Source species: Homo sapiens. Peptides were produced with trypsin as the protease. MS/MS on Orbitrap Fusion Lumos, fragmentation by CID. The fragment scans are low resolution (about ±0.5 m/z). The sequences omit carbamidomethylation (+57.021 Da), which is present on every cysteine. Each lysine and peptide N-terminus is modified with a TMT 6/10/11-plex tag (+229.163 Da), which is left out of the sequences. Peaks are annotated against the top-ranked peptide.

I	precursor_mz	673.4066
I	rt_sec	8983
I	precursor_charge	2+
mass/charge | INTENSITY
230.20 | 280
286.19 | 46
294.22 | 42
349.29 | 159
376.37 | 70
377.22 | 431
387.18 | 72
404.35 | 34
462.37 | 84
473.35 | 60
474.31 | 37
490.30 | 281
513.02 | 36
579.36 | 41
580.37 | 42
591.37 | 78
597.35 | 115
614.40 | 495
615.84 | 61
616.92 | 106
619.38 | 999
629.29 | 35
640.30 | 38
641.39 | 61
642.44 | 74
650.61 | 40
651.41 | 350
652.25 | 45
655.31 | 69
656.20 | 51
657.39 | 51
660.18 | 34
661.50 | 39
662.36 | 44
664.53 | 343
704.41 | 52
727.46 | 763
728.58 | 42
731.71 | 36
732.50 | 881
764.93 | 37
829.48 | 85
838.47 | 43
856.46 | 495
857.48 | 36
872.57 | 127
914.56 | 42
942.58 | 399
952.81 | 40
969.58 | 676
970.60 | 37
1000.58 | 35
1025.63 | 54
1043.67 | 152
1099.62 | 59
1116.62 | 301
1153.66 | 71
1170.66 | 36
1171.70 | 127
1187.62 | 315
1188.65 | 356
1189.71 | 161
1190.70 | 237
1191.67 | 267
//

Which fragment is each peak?
404.35 (y3), 614.40 (y5), 727.46 (y6), 856.46 (y7), 969.58 (y8), 377.22 (b1), 490.30 (b2), 619.38 (b3), 732.50 (b4), 829.48 (b5), 942.58 (b6), 1043.67 (b7), 1171.70 (b8), 286.19 (y2-NH3), 387.18 (y3-NH3), 597.35 (y5-NH3), 838.47 (y7-H2O), 473.35 (b2-NH3), 1025.63 (b7-H2O), 1153.66 (b8-H2O), 349.29 (a1), 462.37 (a2), 591.37 (a3), 914.56 (a6), 664.53 (parent-H2O(2+)), 728.58 (y6 M+1), 857.48 (y7 M+1), 970.60 (y8 M+1)

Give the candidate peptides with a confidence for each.
FIELPLTQR
How sure: secure

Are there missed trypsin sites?
No missed cleavages.

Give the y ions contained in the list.
y3, y5, y6, y7 and y8.

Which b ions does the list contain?
b1, b2, b3, b4, b5, b6, b7 and b8.